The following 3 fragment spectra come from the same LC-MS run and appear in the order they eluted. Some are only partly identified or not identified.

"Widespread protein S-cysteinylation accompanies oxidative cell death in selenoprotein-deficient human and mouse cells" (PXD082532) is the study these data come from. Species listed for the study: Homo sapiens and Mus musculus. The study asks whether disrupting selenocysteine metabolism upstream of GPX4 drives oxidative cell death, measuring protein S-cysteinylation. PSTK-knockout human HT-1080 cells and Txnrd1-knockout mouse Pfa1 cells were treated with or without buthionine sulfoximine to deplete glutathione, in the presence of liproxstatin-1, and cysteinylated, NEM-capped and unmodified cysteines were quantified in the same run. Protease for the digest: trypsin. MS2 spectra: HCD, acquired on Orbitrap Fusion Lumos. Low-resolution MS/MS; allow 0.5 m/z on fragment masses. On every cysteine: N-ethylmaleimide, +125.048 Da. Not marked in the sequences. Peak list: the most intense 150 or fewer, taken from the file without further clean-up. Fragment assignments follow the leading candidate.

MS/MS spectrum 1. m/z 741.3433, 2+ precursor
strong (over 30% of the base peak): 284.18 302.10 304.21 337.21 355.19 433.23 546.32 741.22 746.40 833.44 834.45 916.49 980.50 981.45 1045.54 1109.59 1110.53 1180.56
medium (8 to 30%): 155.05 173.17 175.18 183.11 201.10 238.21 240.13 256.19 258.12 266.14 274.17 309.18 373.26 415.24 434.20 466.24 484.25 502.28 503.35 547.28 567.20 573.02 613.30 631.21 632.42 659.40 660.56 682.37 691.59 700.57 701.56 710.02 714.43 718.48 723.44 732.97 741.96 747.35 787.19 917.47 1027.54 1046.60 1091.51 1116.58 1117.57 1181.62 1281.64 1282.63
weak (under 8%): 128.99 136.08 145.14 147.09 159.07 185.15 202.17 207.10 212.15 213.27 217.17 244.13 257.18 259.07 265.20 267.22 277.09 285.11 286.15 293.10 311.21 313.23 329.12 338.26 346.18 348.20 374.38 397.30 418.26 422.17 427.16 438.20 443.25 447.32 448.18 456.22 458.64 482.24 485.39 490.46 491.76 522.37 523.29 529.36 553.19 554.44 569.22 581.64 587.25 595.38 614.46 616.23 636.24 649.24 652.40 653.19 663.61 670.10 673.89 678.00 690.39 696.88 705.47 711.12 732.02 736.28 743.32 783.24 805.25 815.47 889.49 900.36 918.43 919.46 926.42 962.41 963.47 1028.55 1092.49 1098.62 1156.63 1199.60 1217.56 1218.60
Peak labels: y1 +R 175.18, y2 +E 304.21, y3 +E 433.23, y4 +L 546.32, y5 +I 659.40, y6 +S 746.40, y7 +S 833.44, y8 +M[+15.9949] 980.50, y9 +E 1109.59, y10 +A 1180.56, y11 +T 1281.64, b2 +[+42.0106]-TG 201.10, b3 +T 302.10, b4 +A 373.26, b5 +E 502.28, b6 +M[+15.9949] 649.24, b7 +S 736.28, y3-H2O 415.24, y7-H2O 815.47, y9-H2O 1091.51, b2-H2O 183.11, b3-H2O 284.18, b4-H2O 355.19, b5-H2O 484.25, b6-H2O 631.21, b8-H2O 805.25, a2 173.17, a3 274.17, b4+i 374.38, y3+i 434.20, b5-H2O+i 485.39, b5+i 503.35, y4+i 547.28, y5+i 660.56, y6+i 747.35, y7+i 834.45, y8+i 981.45, y9+i 1110.53, y10+i 1181.62, y11+i 1282.63
Match: [+42.0106]-TGTAEM[+15.9949]SSILEER, 90%
Calculated monoisotopic mass: 1480.6715 Da
Order not fixed by the main ion series: T1-G2

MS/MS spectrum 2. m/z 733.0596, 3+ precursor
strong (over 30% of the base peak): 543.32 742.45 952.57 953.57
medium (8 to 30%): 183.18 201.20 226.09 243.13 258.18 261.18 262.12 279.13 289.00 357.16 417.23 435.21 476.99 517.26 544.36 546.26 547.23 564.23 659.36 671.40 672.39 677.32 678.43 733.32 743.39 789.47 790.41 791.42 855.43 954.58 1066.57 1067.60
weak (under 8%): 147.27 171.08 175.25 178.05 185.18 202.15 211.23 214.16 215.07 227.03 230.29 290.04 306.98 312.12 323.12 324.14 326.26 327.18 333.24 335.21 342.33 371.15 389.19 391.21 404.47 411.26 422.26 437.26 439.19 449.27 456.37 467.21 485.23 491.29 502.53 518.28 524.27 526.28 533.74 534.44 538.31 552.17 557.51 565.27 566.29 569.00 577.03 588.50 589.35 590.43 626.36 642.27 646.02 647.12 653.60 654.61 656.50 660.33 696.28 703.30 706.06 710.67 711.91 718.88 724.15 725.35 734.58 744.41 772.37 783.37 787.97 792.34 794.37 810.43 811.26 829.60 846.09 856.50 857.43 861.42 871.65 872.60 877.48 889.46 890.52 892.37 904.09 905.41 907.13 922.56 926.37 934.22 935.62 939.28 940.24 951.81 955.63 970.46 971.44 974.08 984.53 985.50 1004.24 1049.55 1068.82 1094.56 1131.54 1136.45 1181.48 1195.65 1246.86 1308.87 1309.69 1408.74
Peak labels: y2 +SR 262.12, y3 +A 333.24, y5 +PL 543.32, y6 +Q 671.40, y7 +A 742.45, y8 +I 855.43, y9 +P 952.57, y9(2+) 476.99, y10 +N 1066.57, b3 +[+42.0106]-TYQ 435.21, b4 +E 564.23, b5 +L 677.32, b6 +L 790.41, b7 +V 889.46, b9 +NQ 1131.54, b3-H2O 417.23, b4-H2O 546.26, b4-NH3 547.23, b5-H2O 659.36, b6-H2O 772.37, a2 279.13, y5+i 544.36, b4+i 565.27, y6+i 672.39, b5+i 678.43, y7+i 743.39, b6+i 791.42, y8+i 856.50, y9+i 953.57, y10+i 1067.60
Match: [+42.0106]-TYQELLVNQNPIAQPLASR, 70%; else other, 30%

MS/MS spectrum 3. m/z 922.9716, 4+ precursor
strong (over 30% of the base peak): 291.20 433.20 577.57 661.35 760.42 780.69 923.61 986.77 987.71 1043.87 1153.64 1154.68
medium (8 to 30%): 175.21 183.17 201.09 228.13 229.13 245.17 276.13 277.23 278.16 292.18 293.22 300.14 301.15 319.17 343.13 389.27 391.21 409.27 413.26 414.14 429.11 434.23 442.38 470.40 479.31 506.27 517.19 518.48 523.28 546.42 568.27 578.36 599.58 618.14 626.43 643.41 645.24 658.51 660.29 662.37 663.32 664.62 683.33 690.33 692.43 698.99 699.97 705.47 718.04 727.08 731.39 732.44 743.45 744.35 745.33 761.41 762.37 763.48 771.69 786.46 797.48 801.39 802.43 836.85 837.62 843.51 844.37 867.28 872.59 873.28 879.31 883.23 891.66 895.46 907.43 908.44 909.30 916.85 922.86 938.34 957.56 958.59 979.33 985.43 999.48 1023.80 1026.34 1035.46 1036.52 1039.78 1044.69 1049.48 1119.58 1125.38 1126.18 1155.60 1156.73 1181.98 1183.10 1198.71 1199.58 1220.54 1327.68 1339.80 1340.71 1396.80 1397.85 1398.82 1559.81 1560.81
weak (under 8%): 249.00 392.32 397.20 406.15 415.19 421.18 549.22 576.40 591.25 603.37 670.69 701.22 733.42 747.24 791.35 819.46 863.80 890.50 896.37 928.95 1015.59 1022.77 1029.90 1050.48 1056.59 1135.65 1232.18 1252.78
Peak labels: y1 +R 175.21, y3 +PH 409.27, y4 +N 523.28, y5 +H 660.29, y6 +A 731.39, y7 +L 844.37, y8 +L 957.56, y9 +V 1056.59, y10 +P 1153.64, y10(2+) 577.57, y11 +V 1252.78, y12 +S 1339.80, y12(2+) 670.69, y13 +G 1396.80, y14 +Y 1559.81, y14(2+) 780.69, y16(2+) +AL 872.59, y18(2+) +PM 986.77, y19(2+) +N 1043.87, y20(2+) +Y 1125.38, b2 +[+42.0106]-LY 319.17, b3 +N 433.20, b5 +LD 661.35, b6 +V 760.42, b7 +F 907.43, b8 +Q 1035.46, y3-H2O 391.21, y4-NH3 506.27, y10-H2O 1135.65, b7-NH3 890.50, a2 291.20, b10 or y23(2+) 1327.68, b3+i 434.23, b5+i 662.37, b6+i 761.41, b7+i 908.44, y8+i 958.59, y10+i 1154.68, y13+i 1397.85, y14+i 1560.81
Match: [+42.0106]-LYNLDVFQYELYNPMALYGSVPVLLAHNPHR, 85%; else other, 15%
Calculated monoisotopic mass: 3687.8548 Da
Species: Homo sapiens
Order not fixed by the main ion series: L1-Y2, L4-D5, Y9-L11, P14-M15, A16-L17, P29-H30